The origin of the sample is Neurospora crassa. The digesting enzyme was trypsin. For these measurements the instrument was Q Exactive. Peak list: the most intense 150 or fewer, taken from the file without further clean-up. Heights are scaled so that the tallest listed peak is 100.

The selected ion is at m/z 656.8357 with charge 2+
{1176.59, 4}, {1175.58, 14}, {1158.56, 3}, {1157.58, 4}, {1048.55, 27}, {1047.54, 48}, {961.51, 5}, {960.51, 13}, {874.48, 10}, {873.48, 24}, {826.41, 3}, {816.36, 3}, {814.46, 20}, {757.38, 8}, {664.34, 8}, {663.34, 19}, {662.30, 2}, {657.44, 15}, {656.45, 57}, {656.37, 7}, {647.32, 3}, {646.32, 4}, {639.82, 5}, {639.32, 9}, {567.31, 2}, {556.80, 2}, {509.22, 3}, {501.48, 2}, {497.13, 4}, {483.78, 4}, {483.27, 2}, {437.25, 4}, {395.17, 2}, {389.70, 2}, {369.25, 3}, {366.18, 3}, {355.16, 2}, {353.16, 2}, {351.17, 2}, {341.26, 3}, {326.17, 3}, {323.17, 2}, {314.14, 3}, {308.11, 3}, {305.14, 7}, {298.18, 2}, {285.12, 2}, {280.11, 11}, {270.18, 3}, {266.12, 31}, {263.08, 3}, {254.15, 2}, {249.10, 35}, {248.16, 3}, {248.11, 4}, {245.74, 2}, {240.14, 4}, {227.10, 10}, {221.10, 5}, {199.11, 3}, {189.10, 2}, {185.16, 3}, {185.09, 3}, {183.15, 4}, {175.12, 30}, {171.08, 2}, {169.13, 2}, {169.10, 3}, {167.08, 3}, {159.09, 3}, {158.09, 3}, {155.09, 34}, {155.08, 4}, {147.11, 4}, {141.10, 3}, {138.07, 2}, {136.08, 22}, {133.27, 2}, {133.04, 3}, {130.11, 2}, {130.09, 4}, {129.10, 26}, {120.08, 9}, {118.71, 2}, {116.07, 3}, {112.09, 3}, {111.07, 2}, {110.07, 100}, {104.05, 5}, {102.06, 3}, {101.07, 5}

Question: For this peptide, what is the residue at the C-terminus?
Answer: The residue is arginine (R).

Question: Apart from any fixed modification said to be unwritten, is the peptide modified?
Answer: No modifications to list.

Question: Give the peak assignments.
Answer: 175.12 y1 +R | 437.25 y3 +VY | 663.34 y5 +PE | 873.48 y7 +PI | 960.51 y8 +S | 1047.54 y9 +S | 266.12 b2 +HQ | 353.16 b3 +S | 158.09 y1-NH3 | 646.32 y5-NH3 | 323.17 y5-H2O++ | 1157.58 y10-H2O | 1158.56 y10-NH3 | 248.11 b2-H2O | 249.10 b2-NH3 | 167.08 int. SP-H2O | 185.09 int. SP | 199.11 int. PE-CO | 227.10 int. PE | 298.18 int. SPI | 101.07 Imm-Q | 102.06 Imm-E | 110.07 Imm-H | 112.09 Imm-R-NH3 | 136.08 Imm-Y | 111.07 Imm-H isotope | 647.32 y5-NH3 isotope | 874.48 y7 isotope | 961.51 y8 isotope | 1048.55 y9 isotope

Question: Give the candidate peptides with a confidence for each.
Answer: HQSSPIPEVYR
ID confidence: high